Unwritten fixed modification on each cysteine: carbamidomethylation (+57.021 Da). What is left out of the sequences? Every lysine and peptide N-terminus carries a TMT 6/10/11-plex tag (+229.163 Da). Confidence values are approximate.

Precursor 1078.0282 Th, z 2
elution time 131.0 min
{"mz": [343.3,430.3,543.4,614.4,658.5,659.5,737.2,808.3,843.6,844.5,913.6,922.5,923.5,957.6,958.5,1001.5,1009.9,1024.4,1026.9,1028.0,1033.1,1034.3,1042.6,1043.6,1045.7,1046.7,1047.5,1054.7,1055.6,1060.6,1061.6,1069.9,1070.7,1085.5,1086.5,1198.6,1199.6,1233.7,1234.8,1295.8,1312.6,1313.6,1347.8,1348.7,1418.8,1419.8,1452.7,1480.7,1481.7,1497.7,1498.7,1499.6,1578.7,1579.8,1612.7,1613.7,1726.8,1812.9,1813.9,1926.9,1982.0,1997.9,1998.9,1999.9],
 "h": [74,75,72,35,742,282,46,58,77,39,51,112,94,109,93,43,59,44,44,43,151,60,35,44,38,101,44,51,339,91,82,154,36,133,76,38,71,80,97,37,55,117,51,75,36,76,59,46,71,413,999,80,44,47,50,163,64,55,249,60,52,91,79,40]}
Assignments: b1 (343.3) | b2 (430.3) | b3 (543.4) | b4 (658.5) | b4 M+1 (659.5) | y5 (737.2) | y6 (808.3) | b6 (843.6) | b6 M+1 (844.5) | y7 (922.5) | b7 (957.6) | a8 (1042.6) | precursor-17^2 (1069.9) | y8 (1085.5) | y8 M+1 (1086.5) | y9 (1198.6) | b9 (1233.7) | y10 (1312.6) | b10 (1347.8) | b11 (1418.8) | y12-17 (1480.7) | y12 (1497.7) | b12 (1578.7) | b12 M+1 (1579.8) | y13 (1612.7) | y15 (1812.9)
Interpretation: LSLDGQNIYNACCT[+27.9949]LR (85%) / anything else (15%)
Error: +0.8 ppm
Intensity explained: 43%
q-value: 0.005
From protein: Polypyrimidine tract-binding protein 1 (PTBP1, P26599)
Neutral mass: 2154.042 Da

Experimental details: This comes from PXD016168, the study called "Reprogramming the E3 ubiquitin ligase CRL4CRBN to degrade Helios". Species: Homo sapiens. The sample: run type: fraction series; strain: Jurkat; material: cells; health: T-cell acute lymphoblastic leukemia cell line; time: 4 hours; tmt channels: vehicle (DMSO) x3, ALV1 1 µM, ALV2 1 µM; fraction: 11. Proteins were subjected to digestion with trypsin. How were the spectra acquired? On Orbitrap Fusion Lumos, using CID. Fragment tolerance: 0.5 m/z.